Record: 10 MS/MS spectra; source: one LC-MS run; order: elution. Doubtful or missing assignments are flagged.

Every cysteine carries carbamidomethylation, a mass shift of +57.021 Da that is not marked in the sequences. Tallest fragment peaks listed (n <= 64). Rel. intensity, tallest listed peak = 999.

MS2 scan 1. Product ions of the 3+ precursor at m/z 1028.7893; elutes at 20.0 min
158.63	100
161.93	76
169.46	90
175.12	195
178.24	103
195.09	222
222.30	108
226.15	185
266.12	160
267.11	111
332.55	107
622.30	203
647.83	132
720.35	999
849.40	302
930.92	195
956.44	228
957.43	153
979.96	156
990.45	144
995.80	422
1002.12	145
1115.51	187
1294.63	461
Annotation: 175.12 y1 | 720.35 y6 | 849.40 y7 | 1115.51 y9 | 622.30 y10^2 | 956.44 b9-98 | 995.80 p-98^3 | 267.11 int(EH)
Plausible peptides:
1) S[Phospho]ASQERSLDEGVSVEGEKEHEPHSSHR with an M+1 precursor - 0.20
2) SASQERS[Phospho]LDEGVSVEGEKEHEPHSSHR with an M+1 precursor - 0.20
3) SAS[Phospho]QERSLDEGVSVEGEKEHEPHSSHR with an M+1 precursor - 0.20
The peaks do not settle the modification site.

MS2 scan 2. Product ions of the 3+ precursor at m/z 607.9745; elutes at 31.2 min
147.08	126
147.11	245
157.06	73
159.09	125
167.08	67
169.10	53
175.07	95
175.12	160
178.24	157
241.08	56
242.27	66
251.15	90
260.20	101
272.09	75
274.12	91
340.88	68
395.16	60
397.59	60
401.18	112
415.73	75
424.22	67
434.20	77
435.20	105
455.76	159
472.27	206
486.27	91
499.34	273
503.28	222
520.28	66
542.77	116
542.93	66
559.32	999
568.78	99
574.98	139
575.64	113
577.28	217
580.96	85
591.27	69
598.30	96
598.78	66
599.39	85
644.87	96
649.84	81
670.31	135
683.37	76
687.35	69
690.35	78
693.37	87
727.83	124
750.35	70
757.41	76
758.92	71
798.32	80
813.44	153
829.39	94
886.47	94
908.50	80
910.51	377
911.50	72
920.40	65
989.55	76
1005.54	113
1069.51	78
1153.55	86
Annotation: 147.11 y1 | 813.44 y7 | 910.51 y8 | 455.76 y8^2 | 644.87 y12^2 | 251.15 b2 | 798.32 b7 | 159.09 y3-18^2 | 435.20 b4-98 | 829.39 b15-17^2 | 574.98 p-98^3
Plausible peptides:
1) HLDS[Phospho]PPAIPPRQPTSK with an M+1 precursor - 0.75

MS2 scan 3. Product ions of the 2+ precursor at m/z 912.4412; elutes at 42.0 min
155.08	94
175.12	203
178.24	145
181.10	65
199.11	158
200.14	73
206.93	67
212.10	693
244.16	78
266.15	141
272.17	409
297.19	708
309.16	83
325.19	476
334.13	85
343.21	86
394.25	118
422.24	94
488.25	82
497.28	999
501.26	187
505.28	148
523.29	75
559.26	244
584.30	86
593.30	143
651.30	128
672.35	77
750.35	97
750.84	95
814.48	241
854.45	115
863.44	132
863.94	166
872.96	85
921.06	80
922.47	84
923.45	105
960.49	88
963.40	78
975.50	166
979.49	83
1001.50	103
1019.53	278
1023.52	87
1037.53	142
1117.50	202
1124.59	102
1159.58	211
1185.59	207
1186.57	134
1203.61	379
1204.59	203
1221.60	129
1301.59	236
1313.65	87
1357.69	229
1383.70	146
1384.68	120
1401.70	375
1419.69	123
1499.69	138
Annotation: 175.12 y1 | 343.21 y3 | 497.28 y5 | 1117.50 y11 | 559.26 y11^2 | 1301.59 y13 | 651.30 y13^2 | 1499.69 y15 | 750.35 y15^2 | 155.08 b2 | 212.10 b3 | 325.19 b4 | 422.24 b5 | 523.29 b6 | 922.47 y10-98 | 1019.53 y11-98 | 1203.61 y13-98 | 1401.70 y15-98 | 505.28 b6-18 | 1383.70 b16-98 | 297.19 a4 | 394.25 a5 | 863.44 p-98^2 | 181.10 int(PT-18) | 199.11 int(PT) | 863.94 p-98^2 13C
Plausible peptides:
1) PGGLPTPSPGPTTS[Phospho]PGPAR - 0.80
2) PGGLPTPSPGPT[Phospho]TSPGPAR - 0.10
3) PGGLPTPSPGPTT[Phospho]SPGPAR - 0.05
The peaks do not settle the modification site.

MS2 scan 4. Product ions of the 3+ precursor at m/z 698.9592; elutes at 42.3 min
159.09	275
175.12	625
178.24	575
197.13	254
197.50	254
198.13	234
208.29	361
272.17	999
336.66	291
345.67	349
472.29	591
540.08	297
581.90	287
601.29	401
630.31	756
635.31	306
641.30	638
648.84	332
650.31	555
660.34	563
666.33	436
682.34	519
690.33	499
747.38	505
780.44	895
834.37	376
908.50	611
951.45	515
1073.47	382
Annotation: 175.12 y1 | 272.17 y2 | 472.29 y4 | 660.34 y6 | 747.38 y7 | 690.33 b7-98 | 345.67 b7-98^2
Plausible peptides:
1) EHSGLS[Phospho]PQDDSNSGMSIPR with an M+1 precursor - 0.65
2) EHS[Phospho]GLSPQDDSNSGMSIPR with an M+1 precursor - 0.10
3) EHSGLSPQDDS[Phospho]NSGMSIPR with an M+1 precursor - 0.10
The peaks do not settle the modification site.

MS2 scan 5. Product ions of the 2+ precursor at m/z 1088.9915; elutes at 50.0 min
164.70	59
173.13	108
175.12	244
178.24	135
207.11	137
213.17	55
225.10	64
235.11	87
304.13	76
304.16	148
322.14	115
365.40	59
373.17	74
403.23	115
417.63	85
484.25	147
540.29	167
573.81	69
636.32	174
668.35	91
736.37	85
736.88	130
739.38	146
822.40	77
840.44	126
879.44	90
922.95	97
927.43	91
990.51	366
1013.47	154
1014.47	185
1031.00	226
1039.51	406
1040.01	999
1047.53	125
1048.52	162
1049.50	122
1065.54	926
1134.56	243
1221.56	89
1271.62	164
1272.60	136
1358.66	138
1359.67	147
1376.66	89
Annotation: 175.12 y1 | 304.16 y2 | 403.23 y3 | 540.29 y4 | 668.35 y5 | 739.38 y6 | 840.44 y7 | 1065.54 y9 | 235.11 b2 | 322.14 b3 | 1047.53 y9-18 | 1048.52 y9-17 | 1134.56 y10-98 | 1271.62 y11-98 | 636.32 y11-98^2 | 1358.66 y12-98 | 736.37 y13-98^2 | 822.40 y15-98^2 | 304.13 b3-18 | 1013.47 b10-98 | 207.11 a2 | 1039.51 p-98^2 | 373.17 int(SLGD) | 1014.47 b10-98 13C | 1040.01 p-98^2 13C | 1359.67 y12-98 13C
Plausible peptides:
1) SFSLGDLSHS[Phospho]PQTAQHVER with an M+1 precursor - 0.99

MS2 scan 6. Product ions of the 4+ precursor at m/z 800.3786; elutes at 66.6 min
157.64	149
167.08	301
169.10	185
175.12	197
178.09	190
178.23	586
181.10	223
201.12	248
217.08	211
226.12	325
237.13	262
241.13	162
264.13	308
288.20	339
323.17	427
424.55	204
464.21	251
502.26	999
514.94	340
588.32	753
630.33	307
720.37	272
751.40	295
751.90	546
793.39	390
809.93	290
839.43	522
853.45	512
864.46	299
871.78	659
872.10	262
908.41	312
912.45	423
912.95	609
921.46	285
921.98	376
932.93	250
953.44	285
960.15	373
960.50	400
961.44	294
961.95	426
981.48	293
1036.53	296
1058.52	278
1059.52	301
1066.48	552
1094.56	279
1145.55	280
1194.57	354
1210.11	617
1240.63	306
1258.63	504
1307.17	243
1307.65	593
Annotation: 175.12 y1 | 502.26 y4 | 630.33 y5 | 793.39 y6 | 908.41 y7 | 1066.48 y9 | 1058.52 b9 | 961.44 b17^2 | 1145.55 b21^2 | 1258.63 y11-18 | 912.45 b8-17 | 1194.57 b22-17^2 | 961.95 b17^2 13C | 1059.52 b9 13C
Plausible peptides:
1) ETDRLINSELGS[Phospho]PSRADPLSADYQPETR with an M+1 precursor - 0.55
2) ET[Phospho]DRLINSELGSPSRADPLSADYQPETR with an M+1 precursor - 0.20
3) ETDRLINSELGSPS[Phospho]RADPLSADYQPETR with an M+1 precursor - 0.10
4) ETDRLINS[Phospho]ELGSPSRADPLSADYQPETR with an M+1 precursor - 0.05
The peaks do not settle the modification site.

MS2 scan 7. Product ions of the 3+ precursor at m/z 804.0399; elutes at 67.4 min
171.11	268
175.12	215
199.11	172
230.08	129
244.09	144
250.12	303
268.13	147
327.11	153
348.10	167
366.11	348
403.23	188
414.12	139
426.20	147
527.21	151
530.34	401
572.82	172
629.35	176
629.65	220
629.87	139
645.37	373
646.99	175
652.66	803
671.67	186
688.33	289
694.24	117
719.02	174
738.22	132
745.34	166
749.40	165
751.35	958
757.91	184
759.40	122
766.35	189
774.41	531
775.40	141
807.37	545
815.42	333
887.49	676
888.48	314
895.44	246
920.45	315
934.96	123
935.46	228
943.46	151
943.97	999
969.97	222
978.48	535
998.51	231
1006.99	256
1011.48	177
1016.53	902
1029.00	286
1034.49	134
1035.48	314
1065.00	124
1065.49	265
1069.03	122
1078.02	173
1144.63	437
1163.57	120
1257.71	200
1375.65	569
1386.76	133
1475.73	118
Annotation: 175.12 y1 | 403.23 y3 | 807.37 y7 | 920.45 y8 | 1035.48 y9 | 1163.57 y10 | 1375.65 y12 | 688.33 y12^2 | 694.24 b6
Plausible peptides:
1) LPS[Phospho]SDNLQVPDKDLGTMDVER with an M+1 precursor - 0.50
2) LPSS[Phospho]DNLQVPDKDLGTMDVER with an M+1 precursor - 0.40
The peaks do not settle the modification site.

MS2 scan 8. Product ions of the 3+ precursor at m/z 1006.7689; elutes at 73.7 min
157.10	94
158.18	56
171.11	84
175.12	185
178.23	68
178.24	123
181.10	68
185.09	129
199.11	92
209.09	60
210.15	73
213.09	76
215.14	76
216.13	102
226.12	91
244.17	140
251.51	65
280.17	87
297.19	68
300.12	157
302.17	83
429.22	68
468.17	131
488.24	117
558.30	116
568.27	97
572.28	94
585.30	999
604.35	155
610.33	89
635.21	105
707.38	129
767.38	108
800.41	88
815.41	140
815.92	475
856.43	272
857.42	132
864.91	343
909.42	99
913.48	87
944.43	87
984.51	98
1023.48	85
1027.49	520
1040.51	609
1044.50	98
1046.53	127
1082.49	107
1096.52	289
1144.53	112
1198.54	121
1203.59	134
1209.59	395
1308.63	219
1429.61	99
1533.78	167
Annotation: 175.12 y1 | 558.30 y6 | 856.43 y9 | 1040.51 y11 | 1203.59 y12 | 215.14 b2 | 302.17 b3 | 1023.48 y11-17
Plausible peptides:
1) TISIDENMEPS[Phospho]PTGDFYPSPNSPAAGSR with an M+1 precursor - 0.70
2) TISIDENMEPSPT[Phospho]GDFYPSPNSPAAGSR with an M+1 precursor - 0.05
3) TISIDEN[Deamidated]MEPS[Phospho]PTGDFYPSPNSPAAGSR - 0.05

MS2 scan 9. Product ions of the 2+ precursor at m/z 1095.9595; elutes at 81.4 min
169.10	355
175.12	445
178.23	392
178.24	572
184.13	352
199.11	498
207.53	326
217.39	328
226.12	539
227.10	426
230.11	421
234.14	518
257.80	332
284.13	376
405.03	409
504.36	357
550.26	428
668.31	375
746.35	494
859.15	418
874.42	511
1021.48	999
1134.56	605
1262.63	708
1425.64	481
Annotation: 175.12 y1 | 746.35 y6 | 874.42 y7 | 1021.48 y8 | 1134.56 y9 | 1262.63 y11
Plausible peptides:
1) YS[Phospho]FDGDYGALFQSHSYPR with an M+1 precursor - 0.60
2) YSFDGDY[Phospho]GALFQSHSYPR with an M+1 precursor - 0.25
The peaks do not settle the modification site.

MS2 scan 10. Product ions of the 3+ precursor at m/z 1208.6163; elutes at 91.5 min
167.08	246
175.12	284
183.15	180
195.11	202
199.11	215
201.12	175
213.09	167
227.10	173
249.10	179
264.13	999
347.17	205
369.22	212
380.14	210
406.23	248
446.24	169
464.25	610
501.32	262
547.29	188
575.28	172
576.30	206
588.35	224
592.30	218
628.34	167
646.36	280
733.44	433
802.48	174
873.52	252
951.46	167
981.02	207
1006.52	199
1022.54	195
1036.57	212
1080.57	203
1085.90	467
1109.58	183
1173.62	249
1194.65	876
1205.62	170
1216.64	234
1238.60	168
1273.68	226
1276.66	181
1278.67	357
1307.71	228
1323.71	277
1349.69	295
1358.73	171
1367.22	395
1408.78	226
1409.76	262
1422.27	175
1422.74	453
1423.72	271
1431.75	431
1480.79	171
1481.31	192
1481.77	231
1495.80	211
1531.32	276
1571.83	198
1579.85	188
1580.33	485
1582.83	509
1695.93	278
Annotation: 175.12 y1 | 501.32 y4 | 588.35 y5 | 802.48 y7 | 873.52 y8 | 1036.57 y9 | 1194.65 y11 | 1307.71 y12 | 1408.78 y13 | 1495.80 y14 | 1582.83 y15 | 1695.93 y16 | 981.02 y18^2 | 1216.64 y23^2 | 1323.71 y25^2 | 1367.22 y26^2 | 1480.79 y28^2 | 1531.32 y29^2 | 1579.85 y30^2 | 1085.90 y31^3 | 201.12 b2 | 1358.73 y26-17^2 | 1422.27 y27-18^2 | 1422.74 y27-17^2 | 464.25 b5-98 | 1109.58 b22-98^2 | 195.11 int(PP) | 199.11 int(PT)
Plausible peptides:
1) VTS[Phospho]PPTVQSTISSSPIHQLSSTIGTYATLSPTKR with an M+1 precursor - 0.85
2) VTS[Phospho]PPTVQ[Deamidated]STISSSPIHQLSSTIGTYATLSPTKR - 0.10
Deamidation and a 13C precursor both add about 1 Da.

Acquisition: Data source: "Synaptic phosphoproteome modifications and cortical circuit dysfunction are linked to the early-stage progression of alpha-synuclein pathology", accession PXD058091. Sampled organism(s): Mus musculus. Experimental condition: strain: C57; material: sensorimotor cortex homogenate; treatment: alpha-synuclein preformed fibrils; time: 3 months post-injection; extract: phosphopeptide enrichment (PolyMAC). The proteins had been digested by trypsin. Peptides were fragmented with HCD and the spectra were recorded on Orbitrap Fusion Lumos.